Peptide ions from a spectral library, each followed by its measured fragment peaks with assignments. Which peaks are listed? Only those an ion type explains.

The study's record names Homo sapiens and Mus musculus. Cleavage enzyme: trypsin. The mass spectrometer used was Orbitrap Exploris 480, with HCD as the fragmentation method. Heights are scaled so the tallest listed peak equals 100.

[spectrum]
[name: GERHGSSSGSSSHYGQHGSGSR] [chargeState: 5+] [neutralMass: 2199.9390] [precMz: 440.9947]
136.076[44%] = imm Y
145.060[54%] = int(GS)
175.119[48%] = y1
195.088[18%] = int(HG)
225.099[15%] = int(SH)
240.619[38%] = b4++
300.647[37%] = y6++
312.646[44%] = b6++
319.173[25%] = y3
347.157[21%] = b7-H2O++
390.673[22%] = b8-H2O++
393.183[21%] = y8++
406.203[26%] = y4
419.187[17%] = b9-H2O++
437.594[20%] = prec-NH3^5
462.701[22%] = b10-H2O++
463.224[100%] = y5
471.706[21%] = b10++
474.718[43%] = y9++
497.553[30%] = y15+++
506.216[18%] = b11-H2O++
543.238[59%] = y10++
549.733[18%] = b12-H2O++
586.755[22%] = y11++
600.283[33%] = y6
672.300[17%] = y20+++
745.818[16%] = y15++
785.359[19%] = y8
948.419[17%] = y9
Estimated confidence: 99%